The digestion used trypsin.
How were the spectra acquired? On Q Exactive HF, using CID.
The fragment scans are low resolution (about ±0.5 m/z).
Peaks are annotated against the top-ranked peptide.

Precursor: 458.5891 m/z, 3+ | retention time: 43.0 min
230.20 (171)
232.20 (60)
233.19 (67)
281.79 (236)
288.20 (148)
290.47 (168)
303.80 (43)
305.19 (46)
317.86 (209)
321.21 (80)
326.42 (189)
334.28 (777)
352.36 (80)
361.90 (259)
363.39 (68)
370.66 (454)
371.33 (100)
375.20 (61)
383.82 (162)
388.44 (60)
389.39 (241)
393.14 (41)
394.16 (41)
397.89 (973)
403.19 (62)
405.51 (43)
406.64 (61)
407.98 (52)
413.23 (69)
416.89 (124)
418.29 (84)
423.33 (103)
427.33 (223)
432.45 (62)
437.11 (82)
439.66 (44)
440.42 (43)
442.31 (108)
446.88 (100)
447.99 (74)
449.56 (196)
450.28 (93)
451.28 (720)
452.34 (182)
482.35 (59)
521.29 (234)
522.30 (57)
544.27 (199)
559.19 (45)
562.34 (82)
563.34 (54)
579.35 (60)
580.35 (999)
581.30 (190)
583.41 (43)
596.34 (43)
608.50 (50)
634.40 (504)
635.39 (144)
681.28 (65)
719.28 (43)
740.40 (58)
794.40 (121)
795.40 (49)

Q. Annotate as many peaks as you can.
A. 580.35 = y2, 397.89 = b7++, 451.28 = y1, 634.40 = b6, 370.66 = y3++, 521.29 = b5, 427.33 = y4++, 317.86 = b6++, 581.30 = y2 M+1, 452.34 = y1 M+1, 635.39 = b6 M+1, 794.40 = b7, 562.34 = y2-H2O, 375.20 = b4-H2O, 740.40 = y3, 522.30 = b5 M+1, 795.40 = b7 M+1, 583.41 = y7++, 393.14 = b4

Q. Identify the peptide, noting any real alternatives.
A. AHIAQLC[Carbamidomethyl]EK[TMTpro] (99%)

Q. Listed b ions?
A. b4, b5, b6 and b7.